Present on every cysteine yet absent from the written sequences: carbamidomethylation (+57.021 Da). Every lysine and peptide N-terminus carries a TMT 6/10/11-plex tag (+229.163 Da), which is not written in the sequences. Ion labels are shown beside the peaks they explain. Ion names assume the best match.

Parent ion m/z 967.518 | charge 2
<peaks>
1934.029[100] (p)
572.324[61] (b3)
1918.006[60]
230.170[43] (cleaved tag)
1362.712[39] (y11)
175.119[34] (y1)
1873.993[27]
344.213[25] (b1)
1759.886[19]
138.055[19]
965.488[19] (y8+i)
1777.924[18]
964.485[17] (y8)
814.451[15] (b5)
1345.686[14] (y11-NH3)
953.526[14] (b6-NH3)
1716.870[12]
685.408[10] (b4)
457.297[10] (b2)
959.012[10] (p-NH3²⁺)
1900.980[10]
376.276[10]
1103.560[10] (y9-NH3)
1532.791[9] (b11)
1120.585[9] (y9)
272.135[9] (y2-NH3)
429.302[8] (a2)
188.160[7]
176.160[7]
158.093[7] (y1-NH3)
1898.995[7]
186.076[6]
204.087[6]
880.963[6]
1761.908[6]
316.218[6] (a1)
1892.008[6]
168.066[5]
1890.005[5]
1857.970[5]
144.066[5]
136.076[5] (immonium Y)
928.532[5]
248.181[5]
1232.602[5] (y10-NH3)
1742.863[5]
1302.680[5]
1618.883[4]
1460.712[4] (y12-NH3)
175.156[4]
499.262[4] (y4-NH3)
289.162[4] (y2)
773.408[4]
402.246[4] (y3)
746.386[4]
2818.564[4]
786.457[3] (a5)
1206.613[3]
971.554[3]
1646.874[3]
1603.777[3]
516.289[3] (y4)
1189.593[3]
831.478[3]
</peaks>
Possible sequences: {"NLDIERPTYSNLNR": "55%", "NLDIERPSYTNLNR": "35%"}
The evidence is split between these peptides.

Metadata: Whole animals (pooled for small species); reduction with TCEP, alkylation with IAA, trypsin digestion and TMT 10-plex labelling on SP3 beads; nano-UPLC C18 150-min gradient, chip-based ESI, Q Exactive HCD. Sample details: organism: Eulimnogammarus verrucosus; material: whole body; mixed conditions: heat shock (24.6 °C, 24 h), control 6 °C before and after exposition, pooled reference. Digestion: trypsin. Mass spectrometer: Q Exactive. Note that fragments of known charge are reported as if singly charged.